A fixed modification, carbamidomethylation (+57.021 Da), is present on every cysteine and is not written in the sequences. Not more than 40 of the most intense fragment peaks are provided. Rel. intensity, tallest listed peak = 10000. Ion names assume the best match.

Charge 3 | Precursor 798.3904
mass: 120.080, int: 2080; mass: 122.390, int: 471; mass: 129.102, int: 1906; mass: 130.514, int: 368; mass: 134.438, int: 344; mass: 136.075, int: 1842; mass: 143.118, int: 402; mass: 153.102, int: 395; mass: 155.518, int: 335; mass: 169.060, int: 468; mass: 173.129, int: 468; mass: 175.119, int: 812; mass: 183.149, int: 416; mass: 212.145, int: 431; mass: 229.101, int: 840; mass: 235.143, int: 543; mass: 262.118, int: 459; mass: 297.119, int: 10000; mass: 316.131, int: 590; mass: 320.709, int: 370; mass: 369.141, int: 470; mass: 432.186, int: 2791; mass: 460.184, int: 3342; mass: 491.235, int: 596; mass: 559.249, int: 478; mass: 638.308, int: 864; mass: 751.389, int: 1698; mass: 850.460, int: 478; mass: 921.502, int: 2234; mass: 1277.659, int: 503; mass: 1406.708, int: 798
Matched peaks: 175.12 is y1 +R, 491.24 is y4 +CGV, 638.31 is y5 +F, 751.39 is y6 +I, 850.46 is y7 +V, 921.50 is y8 +A, 1277.66 is y11 +EQV, 1406.71 is y12 +E, 169.06 is b2 +[Gln->pyro-Glu]-QG, 297.12 is b3 +Q, 460.18 is b4 +Y, 559.25 is b5 +V, 432.19 is a4, 229.10 is PM internal, 316.13 is PMS internal, 120.08 is immonium F, 136.08 is immonium Y
Sequence: [Gln->pyro-Glu]-QGQYVPMSIEEQVAVIFCGVR (0.99)
Mods: cyclisation to pyroglutamate on the N-terminus
Elemental formula: C106H165N27O32S2
Precursor error: -2.6 ppm
Explained intensity: 80%
Backbone bonds with an ion: 12 of 20
From protein: ATP synthase subunit alpha (TRIADDRAFT_63713, B3RR48)
Observed mass: 2392.149 Da
Order not fixed by the main ion series: Q1-G2, P6-I9, E11-V13, C18-V20

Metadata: Species: Trichoplax sp. H2. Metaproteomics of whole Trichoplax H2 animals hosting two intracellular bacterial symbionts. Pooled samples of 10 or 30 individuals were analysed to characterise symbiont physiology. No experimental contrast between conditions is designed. Recorded for this sample: material: whole animals. Digestion protease: trypsin. Fragmentation by HCD; spectra measured on Q Exactive.